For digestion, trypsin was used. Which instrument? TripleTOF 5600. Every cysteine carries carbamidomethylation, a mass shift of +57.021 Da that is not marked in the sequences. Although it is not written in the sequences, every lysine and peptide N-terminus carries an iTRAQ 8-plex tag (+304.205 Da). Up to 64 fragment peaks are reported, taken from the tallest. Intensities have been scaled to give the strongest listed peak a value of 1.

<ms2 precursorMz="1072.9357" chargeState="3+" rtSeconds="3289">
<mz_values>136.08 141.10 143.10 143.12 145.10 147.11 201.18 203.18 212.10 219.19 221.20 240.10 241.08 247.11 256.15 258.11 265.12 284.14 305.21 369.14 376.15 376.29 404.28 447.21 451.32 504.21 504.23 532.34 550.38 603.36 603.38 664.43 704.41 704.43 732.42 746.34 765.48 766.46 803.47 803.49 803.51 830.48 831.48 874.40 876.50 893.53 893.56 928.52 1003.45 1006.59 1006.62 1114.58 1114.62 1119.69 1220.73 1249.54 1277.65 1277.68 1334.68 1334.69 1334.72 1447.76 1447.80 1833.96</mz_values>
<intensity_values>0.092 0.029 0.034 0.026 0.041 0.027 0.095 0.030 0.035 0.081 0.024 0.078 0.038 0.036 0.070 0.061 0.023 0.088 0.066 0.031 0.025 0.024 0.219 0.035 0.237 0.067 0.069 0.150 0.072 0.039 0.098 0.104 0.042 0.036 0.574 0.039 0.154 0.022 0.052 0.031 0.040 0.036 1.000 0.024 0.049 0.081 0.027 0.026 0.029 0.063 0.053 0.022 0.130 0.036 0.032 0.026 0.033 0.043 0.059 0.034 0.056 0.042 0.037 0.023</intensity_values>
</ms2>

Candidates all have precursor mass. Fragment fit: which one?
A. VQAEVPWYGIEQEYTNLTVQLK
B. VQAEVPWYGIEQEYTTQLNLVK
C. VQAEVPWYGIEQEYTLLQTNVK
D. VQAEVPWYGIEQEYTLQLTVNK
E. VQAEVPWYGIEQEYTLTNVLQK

C (VQAEVPWYGIEQEYTLLQTNVK).

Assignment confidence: 0.99
Fragment matches: 831.48 = b5+ | 732.42 = b4+ | 451.32 = y1+ | 404.28 = b1+ | 765.48 = y4+ | 532.34 = b2+ | 1114.62 = b7+ | 664.43 = y3+ | 603.38 = b3+ | 136.08 = Imm-Y | 284.14 = internal PW | 893.53 = y5+ | 240.10 = internal EQ-H2O | 550.38 = y2+ | 305.21 = tag ion | 258.11 = internal EQ | 1006.62 = y6+ | 876.50 = y5-NH3+ | 1277.68 = b8+ | 1447.80 = b10+ | 1119.69 = y7+ | 1334.69 = b9+ | 1220.73 = y8+ | 803.49 = a5+ | 928.52 = b6+ | 376.29 = a1+ | 1833.96 = b13+